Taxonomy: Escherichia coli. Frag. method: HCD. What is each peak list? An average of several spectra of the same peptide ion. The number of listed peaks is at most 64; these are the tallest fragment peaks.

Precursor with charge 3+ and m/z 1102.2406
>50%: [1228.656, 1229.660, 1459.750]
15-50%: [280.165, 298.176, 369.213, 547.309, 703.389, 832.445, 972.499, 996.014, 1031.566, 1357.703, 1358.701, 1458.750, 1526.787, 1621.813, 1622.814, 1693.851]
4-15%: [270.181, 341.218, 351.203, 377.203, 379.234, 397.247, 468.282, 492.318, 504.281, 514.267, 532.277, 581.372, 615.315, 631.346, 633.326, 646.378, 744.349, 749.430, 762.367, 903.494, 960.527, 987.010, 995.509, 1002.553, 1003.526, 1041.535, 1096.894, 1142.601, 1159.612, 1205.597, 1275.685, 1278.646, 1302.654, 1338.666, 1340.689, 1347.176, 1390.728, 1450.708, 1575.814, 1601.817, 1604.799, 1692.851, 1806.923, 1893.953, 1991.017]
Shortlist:
* ALLTNVHGLNLENWQEELAQAKEPFNLGR | 90%
PTMs: none; Monoisotopic mass: 3303.7000 Da; Share of listed intensity explained: 19%; Protein match: Bifunctional aspartokinase/homoserine dehydrogenase 1 (thrA, P00561); Protein positions: 508-536; Species: Escherichia coli; Stretches of unproven order: A1-V6, G8-E12, N13-W14, E16-A19, P24-R29
Labelled peaks:
int. LNL: 341.218
y6: 703.389
b7: 749.430
y7: 832.445
y8: 960.527
b17-H2O(2+): 972.499
y9: 1031.566
y10-NH3: 1142.601
y10: 1159.612
b12: 1275.685
y22(2+): 1278.646
y23-NH3(2+): 1338.666
y23(2+): 1347.176
b14: 1575.814
y14: 1601.817